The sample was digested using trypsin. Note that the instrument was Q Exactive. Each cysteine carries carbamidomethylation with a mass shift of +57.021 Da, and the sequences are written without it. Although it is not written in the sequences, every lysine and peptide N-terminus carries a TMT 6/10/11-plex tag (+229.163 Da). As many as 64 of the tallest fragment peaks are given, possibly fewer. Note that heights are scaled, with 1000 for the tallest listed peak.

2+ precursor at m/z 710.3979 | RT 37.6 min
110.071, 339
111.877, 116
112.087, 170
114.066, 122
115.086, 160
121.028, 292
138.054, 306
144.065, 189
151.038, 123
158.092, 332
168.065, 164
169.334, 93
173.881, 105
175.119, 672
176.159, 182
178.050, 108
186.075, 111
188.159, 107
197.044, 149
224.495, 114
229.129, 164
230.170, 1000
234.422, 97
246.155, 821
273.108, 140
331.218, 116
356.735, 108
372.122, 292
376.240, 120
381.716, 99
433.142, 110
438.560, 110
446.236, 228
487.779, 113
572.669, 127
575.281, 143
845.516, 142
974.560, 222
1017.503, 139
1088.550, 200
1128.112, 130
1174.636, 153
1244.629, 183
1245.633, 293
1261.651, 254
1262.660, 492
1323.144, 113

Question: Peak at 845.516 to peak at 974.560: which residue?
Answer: The interval measures 129.044 and matches glutamate (E), residue mass 129.043.

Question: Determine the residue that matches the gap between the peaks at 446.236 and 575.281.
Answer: The residue matching the gap of 129.045 is glutamate (E), residue mass 129.043.

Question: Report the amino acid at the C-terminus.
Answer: R (arginine).

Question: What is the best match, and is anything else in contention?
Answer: EKEEAEAR
Assignment confidence: fairly high, 90%
Alternatives: none close

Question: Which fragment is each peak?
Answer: 230.170 [whole tag], 246.155 [y2+], 175.119 [y1+], 158.092 [y1-NH3+], 446.236 [y4+], 974.560 [b4+], 112.087 [imm(R-NH3)], 229.129 [y2-NH3+], 1174.636 [b6+], 575.281 [y5+], 845.516 [b3+], 331.218 [a1+], 487.779 [b4++]

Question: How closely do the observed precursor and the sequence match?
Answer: Expected m/z 710.3958; deviation +2.9 ppm.